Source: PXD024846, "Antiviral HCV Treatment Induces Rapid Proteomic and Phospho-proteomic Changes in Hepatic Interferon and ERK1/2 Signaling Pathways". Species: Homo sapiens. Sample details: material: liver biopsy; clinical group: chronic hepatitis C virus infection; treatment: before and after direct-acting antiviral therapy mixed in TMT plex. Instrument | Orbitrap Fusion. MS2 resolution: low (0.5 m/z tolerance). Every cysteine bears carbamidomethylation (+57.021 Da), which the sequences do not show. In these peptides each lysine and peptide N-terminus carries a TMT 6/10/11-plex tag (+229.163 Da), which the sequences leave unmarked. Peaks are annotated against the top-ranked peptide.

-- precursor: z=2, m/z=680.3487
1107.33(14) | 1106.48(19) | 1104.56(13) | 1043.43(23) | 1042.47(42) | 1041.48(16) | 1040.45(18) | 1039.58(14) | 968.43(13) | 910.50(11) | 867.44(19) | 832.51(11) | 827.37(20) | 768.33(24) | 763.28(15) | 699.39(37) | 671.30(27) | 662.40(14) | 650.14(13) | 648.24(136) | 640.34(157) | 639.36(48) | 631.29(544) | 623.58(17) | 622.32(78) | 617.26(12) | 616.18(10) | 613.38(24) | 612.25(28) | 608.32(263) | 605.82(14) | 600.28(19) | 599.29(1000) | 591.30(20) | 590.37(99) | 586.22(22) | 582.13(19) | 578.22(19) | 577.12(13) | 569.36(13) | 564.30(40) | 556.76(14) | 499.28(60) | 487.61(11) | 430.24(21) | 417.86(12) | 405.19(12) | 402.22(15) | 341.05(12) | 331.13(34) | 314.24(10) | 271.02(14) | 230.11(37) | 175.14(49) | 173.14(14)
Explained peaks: 175.14 = y1 +R | 331.13 = b1 +T | 430.24 = b2 +V | 499.28 = b3-H3PO4 | 612.25 = b4-H3PO4 | 699.39 = b5-H3PO4 | 827.37 = b6-H3PO4 | 631.29 = precursor-H3PO4++ | 671.30 = precursor-H2O++
Peptide candidates:
1) TVS[Phospho]LSQM[Oxidation]LR, 0.95
Mods: phosphorylation on S3 and oxidation on M7 | Molecular formula: C51[13C]4H100N14[15N]O20PS | Explained intensity: 25% | Protein: Protein NOXP20 (FAM114A1, Q8IWE2) | Taxon: Homo sapiens